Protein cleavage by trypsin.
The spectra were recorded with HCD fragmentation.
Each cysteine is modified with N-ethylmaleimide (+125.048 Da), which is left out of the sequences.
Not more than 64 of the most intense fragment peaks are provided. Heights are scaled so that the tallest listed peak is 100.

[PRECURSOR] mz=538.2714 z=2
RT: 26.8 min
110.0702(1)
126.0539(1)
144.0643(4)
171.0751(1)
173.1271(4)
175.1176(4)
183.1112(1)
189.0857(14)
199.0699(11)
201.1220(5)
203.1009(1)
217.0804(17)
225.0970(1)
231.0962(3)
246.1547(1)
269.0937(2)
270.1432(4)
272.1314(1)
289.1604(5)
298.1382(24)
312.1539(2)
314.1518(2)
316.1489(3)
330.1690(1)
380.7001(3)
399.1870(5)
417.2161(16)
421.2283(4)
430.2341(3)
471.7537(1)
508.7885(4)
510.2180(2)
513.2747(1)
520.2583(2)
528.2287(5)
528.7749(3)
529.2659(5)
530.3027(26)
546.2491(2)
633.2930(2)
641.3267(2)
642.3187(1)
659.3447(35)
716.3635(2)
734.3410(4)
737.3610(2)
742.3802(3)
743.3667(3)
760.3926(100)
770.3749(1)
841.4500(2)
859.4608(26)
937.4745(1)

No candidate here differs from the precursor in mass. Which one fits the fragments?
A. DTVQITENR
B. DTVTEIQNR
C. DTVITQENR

B - DTVTEIQNR.

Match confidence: 0.99
Marked peaks:
175.1176  y1
289.1604  y2
417.2161  y3
530.3027  y4
659.3447  y5
760.3926  y6
380.7001  y6^2+
859.4608  y7
430.2341  y7^2+
217.0804  b2
316.1489  b3
272.1314  y2-NH3
513.2747  y4-NH3
642.3187  y5-NH3
742.3802  y6-H2O
743.3667  y6-NH3
841.4500  y7-H2O
421.2283  y7-H2O^2+
471.7537  y8-H2O^2+
199.0699  b2-H2O
298.1382  b3-H2O
399.1870  b4-H2O
528.2287  b5-H2O
189.0857  a2
529.2659  precursor-H2O^2+
173.1271  int(TV-CO)
183.1112  int(TV-H2O)
201.1220  int(TV)
203.1009  int(TE-CO)
231.0962  int(TE)